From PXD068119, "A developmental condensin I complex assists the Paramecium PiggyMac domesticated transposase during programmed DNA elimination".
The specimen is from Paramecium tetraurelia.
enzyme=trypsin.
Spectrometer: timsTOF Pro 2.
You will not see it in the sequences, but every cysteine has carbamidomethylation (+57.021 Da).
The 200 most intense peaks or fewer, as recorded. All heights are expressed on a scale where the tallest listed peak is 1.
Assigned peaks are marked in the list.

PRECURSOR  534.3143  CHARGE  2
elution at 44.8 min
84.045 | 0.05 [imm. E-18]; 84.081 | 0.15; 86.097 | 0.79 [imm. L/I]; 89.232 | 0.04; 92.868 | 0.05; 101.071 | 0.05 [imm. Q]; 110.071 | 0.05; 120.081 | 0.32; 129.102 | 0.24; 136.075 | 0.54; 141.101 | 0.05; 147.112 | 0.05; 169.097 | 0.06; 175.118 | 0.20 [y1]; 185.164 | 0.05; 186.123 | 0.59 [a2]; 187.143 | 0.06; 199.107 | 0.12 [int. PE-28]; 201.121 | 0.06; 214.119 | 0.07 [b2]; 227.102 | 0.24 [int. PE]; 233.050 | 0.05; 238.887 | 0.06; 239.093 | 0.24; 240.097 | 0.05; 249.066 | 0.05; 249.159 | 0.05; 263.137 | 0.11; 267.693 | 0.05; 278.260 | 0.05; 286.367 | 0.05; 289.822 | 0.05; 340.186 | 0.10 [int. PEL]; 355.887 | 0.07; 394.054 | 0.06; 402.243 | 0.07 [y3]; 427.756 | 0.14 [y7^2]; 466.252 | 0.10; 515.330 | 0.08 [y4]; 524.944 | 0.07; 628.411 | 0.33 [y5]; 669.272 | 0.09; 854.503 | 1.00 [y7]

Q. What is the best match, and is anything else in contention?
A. NVPELIVQR
Confidence: secure, 99%
Lower-ranked matches: none close

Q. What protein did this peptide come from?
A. Ribosome biogenesis protein BMS1/TSR1 C-terminal domain-containing protein (GSPATT00034170001, A0C1M6), residues 466 to 474; the same sequence is also encoded elsewhere (other genes: 1).

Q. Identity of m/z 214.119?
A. The peak at m/z 214.119 is b2: the first 2 residues (NV), charge 1+.